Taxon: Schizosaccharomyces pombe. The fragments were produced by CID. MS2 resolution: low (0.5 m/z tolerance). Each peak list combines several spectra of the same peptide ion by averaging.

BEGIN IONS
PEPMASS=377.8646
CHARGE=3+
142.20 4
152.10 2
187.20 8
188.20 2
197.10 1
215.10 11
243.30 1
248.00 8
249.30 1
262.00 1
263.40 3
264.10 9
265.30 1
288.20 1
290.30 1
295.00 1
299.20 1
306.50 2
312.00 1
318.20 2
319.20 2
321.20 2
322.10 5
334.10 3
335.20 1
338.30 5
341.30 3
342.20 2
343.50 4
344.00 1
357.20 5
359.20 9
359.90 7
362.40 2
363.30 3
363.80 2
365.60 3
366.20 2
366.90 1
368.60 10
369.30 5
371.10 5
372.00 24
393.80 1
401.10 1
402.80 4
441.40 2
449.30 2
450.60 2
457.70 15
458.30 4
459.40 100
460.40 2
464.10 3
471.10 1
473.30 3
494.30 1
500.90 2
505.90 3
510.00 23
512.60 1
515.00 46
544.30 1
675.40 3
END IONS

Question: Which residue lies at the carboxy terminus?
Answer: Arginine [R].

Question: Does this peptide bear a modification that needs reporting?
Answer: Modifications to report: none.

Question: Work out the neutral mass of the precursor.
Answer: Using (m/z − 1.00728) × 3, the mass is 1130.572 Da.

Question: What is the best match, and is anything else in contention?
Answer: LTLESFEHR (very strong, 99%)

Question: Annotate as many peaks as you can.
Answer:
187.20,a2
215.10,b2
264.10,b5-H2O++ or b5-NH3++
338.30,y5++
372.00,p-H2O+++
402.80,y6++
459.40,y7++
510.00,y8++
675.40,y5

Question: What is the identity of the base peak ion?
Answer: The peak at m/z 459.40 is the ion y7++, which here means the last 7 residues (LESFEHR), charge 2+.

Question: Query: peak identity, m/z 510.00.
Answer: The m/z 510.00 peak is y8++, meaning the last 8 residues (TLESFEHR), charge 2+.